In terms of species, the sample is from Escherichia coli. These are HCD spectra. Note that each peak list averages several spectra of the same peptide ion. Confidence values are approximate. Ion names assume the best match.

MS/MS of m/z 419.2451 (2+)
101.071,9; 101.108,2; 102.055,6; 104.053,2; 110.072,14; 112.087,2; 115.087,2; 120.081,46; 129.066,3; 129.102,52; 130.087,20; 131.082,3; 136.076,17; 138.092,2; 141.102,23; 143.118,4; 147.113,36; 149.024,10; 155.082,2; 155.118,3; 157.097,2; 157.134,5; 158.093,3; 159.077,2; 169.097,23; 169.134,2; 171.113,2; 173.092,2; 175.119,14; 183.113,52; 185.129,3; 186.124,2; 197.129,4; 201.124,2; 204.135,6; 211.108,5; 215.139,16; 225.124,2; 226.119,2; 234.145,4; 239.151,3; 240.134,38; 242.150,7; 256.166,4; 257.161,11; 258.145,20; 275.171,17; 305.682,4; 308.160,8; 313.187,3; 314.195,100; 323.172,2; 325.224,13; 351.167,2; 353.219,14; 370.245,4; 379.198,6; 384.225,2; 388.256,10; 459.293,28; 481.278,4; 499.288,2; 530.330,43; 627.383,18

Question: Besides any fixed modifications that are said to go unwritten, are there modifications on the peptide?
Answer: Yes. To be listed: cyclisation to pyroglutamate on E1.

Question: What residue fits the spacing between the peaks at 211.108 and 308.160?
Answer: The difference is 97.052, which corresponds to proline (P), residue mass 97.053.

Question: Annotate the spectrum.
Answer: 101.07 (imm. Q); 101.11 (imm. K); 129.10 (y1-H2O+); 130.09 (y1-NH3+); 141.10 (PA-CO internal); 147.11 (y1+); 157.13 (AI-CO internal); 169.10 (PA internal); 169.13 (VP-CO internal); 183.11 (a2+); 185.13 (AI internal); 197.13 (VP internal); 211.11 (b2+); 240.13 (PAA internal); 242.15 (IQ internal); 256.17 (AAI internal); 257.16 (y2-H2O+); 258.15 (y2-NH3+); 275.17 (y2+); 305.68 (y6-NH3++); 308.16 (b3+); 313.19 (AIQ internal); 314.20 (y6++); 353.22 (PAAI internal); 370.25 (y3-H2O+); 379.20 (b4+); 384.23 (AAIQ internal); 388.26 (y3+); 459.29 (y4+); 481.28 (PAAIQ internal); 530.33 (y5+); 627.38 (y6+)

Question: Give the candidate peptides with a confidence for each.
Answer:
1. E(-18.01)VPAAIQK, probability 99%